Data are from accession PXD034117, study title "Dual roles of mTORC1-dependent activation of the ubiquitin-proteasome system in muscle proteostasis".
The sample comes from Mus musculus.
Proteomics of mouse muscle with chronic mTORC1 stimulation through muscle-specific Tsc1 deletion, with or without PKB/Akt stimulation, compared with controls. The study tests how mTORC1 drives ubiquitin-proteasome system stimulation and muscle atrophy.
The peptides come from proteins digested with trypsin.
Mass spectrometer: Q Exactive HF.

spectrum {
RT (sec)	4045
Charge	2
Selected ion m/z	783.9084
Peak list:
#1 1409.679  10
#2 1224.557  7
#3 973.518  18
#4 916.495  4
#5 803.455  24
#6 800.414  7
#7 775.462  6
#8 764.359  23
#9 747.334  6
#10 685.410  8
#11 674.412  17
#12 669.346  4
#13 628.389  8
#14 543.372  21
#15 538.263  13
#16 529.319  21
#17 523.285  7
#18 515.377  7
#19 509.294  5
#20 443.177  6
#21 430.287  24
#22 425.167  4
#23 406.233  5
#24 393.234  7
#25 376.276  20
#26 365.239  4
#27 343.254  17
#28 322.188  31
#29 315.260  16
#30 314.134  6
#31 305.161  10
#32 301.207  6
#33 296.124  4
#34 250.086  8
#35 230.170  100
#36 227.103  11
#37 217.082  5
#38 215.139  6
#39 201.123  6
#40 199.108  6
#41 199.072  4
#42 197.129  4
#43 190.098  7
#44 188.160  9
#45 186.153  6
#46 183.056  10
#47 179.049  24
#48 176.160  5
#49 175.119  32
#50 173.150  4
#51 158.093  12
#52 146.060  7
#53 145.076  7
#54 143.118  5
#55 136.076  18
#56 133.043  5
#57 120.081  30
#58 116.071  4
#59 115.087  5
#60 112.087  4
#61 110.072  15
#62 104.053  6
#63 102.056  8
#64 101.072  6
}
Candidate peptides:
1) (+229.16)-LSLMEPESEFR	near certain, 99%
Formula: C66[13C]4H112N15[15N]O22S | Precursor error: +3.8 ppm | Matched intensity: 57% | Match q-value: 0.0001 | Taxon: Mus musculus | Neutral mass: 1565.802 Da
Identified fragments: [(175.119, "y1"), (322.188, "y2"), (538.263, "y4"), (764.359, "y6"), (1224.557, "y10"), (343.254, "b1"), (430.287, "b2"), (543.372, "b3"), (674.412, "b4"), (803.455, "b5"), (158.093, "y1-NH3"), (305.161, "y2-NH3"), (747.334, "y6-NH3"), (315.260, "a1"), (515.377, "a3"), (775.462, "a5"), (296.124, "int. PES-H2O"), (314.134, "int. PES"), (443.177, "int. EPES"), (102.056, "E immonium"), (104.053, "M immonium"), (112.087, "R-NH3 immonium"), (120.081, "F immonium"), (230.170, "tag ion")]